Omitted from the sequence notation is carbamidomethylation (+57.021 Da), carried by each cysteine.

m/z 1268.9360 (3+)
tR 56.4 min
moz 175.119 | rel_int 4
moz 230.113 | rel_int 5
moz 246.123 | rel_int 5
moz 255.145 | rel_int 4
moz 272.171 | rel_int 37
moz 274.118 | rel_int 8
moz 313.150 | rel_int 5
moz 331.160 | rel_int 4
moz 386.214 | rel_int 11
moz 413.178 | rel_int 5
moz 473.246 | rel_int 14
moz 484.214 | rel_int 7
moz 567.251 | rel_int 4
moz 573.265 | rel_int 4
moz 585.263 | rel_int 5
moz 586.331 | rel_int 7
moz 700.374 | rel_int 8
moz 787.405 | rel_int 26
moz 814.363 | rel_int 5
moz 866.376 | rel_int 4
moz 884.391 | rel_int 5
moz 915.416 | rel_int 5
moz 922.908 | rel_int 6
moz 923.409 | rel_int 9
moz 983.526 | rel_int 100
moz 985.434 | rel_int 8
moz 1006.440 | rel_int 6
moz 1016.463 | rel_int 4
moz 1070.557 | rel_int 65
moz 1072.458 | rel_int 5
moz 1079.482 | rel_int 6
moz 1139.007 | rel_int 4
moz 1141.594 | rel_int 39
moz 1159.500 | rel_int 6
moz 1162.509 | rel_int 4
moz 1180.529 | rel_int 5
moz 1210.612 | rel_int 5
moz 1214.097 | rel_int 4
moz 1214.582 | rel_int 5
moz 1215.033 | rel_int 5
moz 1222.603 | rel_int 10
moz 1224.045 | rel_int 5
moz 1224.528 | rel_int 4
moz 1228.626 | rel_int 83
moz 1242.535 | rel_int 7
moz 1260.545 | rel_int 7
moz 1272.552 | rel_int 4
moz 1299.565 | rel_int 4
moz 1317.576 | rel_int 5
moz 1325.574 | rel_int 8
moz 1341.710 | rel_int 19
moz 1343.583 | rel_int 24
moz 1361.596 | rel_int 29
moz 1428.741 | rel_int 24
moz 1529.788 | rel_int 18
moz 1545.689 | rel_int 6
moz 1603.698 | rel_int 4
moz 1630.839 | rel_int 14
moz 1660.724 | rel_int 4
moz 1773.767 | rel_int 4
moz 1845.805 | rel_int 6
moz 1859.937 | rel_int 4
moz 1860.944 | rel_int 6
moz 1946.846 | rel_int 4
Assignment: SWEGLSSHTSSTTPSGGNATTQTTSLSASPVSNLSNPR
Chance of being right: 0.99
Share of listed intensity explained: 86%; Protein: Inactive tyrosine-protein kinase transmembrane receptor ROR1 (ROR1, Q01973); Residues: 748-785; Protein's organism: Homo sapiens; Observed mass: 3803.786 Da
Ion assignments:
moz 175.119 | rel_int 4 | label y1
moz 230.113 | rel_int 5 | label internal-TQ
moz 246.123 | rel_int 5 | label a2
moz 255.145 | rel_int 4 | label y2-NH3
moz 272.171 | rel_int 37 | label y2
moz 274.118 | rel_int 8 | label b2
moz 313.150 | rel_int 5 | label internal-TTQ-H2O
moz 331.160 | rel_int 4 | label internal-TTQ
moz 386.214 | rel_int 11 | label y3
moz 413.178 | rel_int 5 | label internal-SSHT
moz 473.246 | rel_int 14 | label y4
moz 484.214 | rel_int 7 | label b9-H2O²⁺
moz 567.251 | rel_int 4 | label none
moz 573.265 | rel_int 4 | label b5
moz 585.263 | rel_int 5 | label none
moz 586.331 | rel_int 7 | label y5
moz 700.374 | rel_int 8 | label y6
moz 787.405 | rel_int 26 | label y7
moz 814.363 | rel_int 5 | label none
moz 866.376 | rel_int 4 | label b8-H2O
moz 884.391 | rel_int 5 | label b8
moz 915.416 | rel_int 5 | label none
moz 922.908 | rel_int 6 | label b19²⁺
moz 923.409 | rel_int 9 | label b19²⁺ iso1
moz 983.526 | rel_int 100 | label y9
moz 985.434 | rel_int 8 | label b9
moz 1006.440 | rel_int 6 | label none
moz 1016.463 | rel_int 4 | label none
moz 1070.557 | rel_int 65 | label y10
moz 1072.458 | rel_int 5 | label b10
moz 1079.482 | rel_int 6 | label none
moz 1139.007 | rel_int 4 | label none
moz 1141.594 | rel_int 39 | label y11
moz 1159.500 | rel_int 6 | label b11
moz 1162.509 | rel_int 4 | label none
moz 1180.529 | rel_int 5 | label none
moz 1210.612 | rel_int 5 | label y12-H2O
moz 1214.097 | rel_int 4 | label y25-NH3²⁺
moz 1214.582 | rel_int 5 | label none
moz 1215.033 | rel_int 5 | label none
moz 1222.603 | rel_int 10 | label y25²⁺
moz 1224.045 | rel_int 5 | label none
moz 1224.528 | rel_int 4 | label none
moz 1228.626 | rel_int 83 | label y12
moz 1242.535 | rel_int 7 | label b12-H2O
moz 1260.545 | rel_int 7 | label b12
moz 1272.552 | rel_int 4 | label none
moz 1299.565 | rel_int 4 | label none
moz 1317.576 | rel_int 5 | label none
moz 1325.574 | rel_int 8 | label none
moz 1341.710 | rel_int 19 | label y13
moz 1343.583 | rel_int 24 | label b13-H2O
moz 1361.596 | rel_int 29 | label b13
moz 1428.741 | rel_int 24 | label y14
moz 1529.788 | rel_int 18 | label y15
moz 1545.689 | rel_int 6 | label b15
moz 1603.698 | rel_int 4 | label none
moz 1630.839 | rel_int 14 | label y16
moz 1660.724 | rel_int 4 | label none
moz 1773.767 | rel_int 4 | label b18
moz 1845.805 | rel_int 6 | label none
moz 1859.937 | rel_int 4 | label y18
moz 1860.944 | rel_int 6 | label y18 iso1
moz 1946.846 | rel_int 4 | label none

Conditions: Origin (species): Homo sapiens. The sample: strain: U2OS; material: cells; genotype: overexpression of TMEM55B-GFP; extract: GFP immunoprecipitation, gel bands. Cleaved with trypsin. Spectra were acquired by HCD fragmentation; the instrument was Orbitrap Fusion Lumos.